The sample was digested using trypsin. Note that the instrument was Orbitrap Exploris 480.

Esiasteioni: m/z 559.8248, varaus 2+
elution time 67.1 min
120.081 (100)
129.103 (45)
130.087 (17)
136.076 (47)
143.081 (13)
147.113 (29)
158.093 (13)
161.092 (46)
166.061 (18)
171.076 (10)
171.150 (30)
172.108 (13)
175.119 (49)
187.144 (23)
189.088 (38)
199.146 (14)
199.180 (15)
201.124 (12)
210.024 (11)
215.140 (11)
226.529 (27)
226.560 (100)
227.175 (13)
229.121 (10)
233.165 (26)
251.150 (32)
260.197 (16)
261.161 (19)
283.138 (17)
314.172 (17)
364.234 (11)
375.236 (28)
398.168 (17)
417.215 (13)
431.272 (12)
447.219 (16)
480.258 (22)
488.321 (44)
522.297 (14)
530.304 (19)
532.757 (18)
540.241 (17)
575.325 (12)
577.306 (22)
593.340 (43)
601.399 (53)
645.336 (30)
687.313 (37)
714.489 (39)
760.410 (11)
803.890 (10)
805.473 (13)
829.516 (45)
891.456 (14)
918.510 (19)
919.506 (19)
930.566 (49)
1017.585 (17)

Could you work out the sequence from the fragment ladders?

Precursor m/z 559.8248, charge 2+, neutral mass 1117.635 Da.

The y series is read from the C-terminus and starts from water plus a proton (19.018):
y1 175.119: +156.101 = R
y3 375.236: +200.117 = possibly L/I + S, or T + V (order not shown)
y4 488.321: +113.085 = L/I
y5 601.399: +113.078 = L/I
y6 714.489: +113.090 = L/I
y7 829.516: +115.027 = D
y8 930.566: +101.050 = T
y9 1017.585: +87.019 = S
From the last y ion up to MH+: 101.06 = T

What the steps support is TSTDLLL(200.117 Da)R; they leave the rest open. Mass does not tell L from I, so L stands for either.

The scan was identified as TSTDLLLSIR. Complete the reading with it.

- SI: calculated 200.116, observed 200.117
The whole peptide comes to 1117.634 Da, against 1117.635 measured.

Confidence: 99%
Interpreted peaks:
- 158.09: y(1)-NH3+
- 161.09: a(2)+
- 171.08: b(2)-H2O+
- 175.12: y(1)+
- 189.09: b(2)+
- 375.24: y(3)+
- 488.32: y(4)+
- 601.40: y(5)+
- 714.49: y(6)+
- 829.52: y(7)+
- 930.57: y(8)+
- 1017.59: y(9)+